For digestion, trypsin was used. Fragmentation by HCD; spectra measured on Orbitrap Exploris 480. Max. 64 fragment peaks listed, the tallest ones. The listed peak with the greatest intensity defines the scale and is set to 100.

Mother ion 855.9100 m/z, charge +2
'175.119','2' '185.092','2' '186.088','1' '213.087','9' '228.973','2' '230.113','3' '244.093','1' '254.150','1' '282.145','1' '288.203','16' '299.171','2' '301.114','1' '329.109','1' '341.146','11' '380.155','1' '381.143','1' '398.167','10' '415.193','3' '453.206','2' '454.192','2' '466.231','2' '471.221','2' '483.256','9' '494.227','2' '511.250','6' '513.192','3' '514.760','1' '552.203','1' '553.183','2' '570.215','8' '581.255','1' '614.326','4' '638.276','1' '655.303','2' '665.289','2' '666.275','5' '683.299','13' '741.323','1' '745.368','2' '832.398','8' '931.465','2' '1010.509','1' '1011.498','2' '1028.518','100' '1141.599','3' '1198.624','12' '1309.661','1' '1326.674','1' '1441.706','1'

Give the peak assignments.
175.119 → y1
185.092 → internal-DP-CO
186.088 → internal-QG
213.087 → internal-DP
244.093 → internal-DQ
288.203 → y2
299.171 → internal-QGI
301.114 → internal-DQG
341.146 → internal-PDQ
398.167 → internal-PDQG
466.231 → y9++
483.256 → y4-NH3
511.250 → internal-PDQGI
513.192 → b5
514.760 → y10++
552.203 → b6-H2O
553.183 → b6-NH3
570.215 → b6
614.326 → y6
655.303 → a7
665.289 → b7-H2O
666.275 → b7-NH3
683.299 → b7
745.368 → y7
832.398 → y8
931.465 → y9
1010.509 → y10-H2O
1011.498 → y10-NH3
1028.518 → y10
1141.599 → y11
1198.624 → y12
1309.661 → y13-NH3
1326.674 → y13
1441.706 → y14

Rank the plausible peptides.
  GDPDQGIPVSMGGPN(deam)LR | 0.98

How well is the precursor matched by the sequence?
Theoretical m/z 855.9094; mass error +0.7 ppm.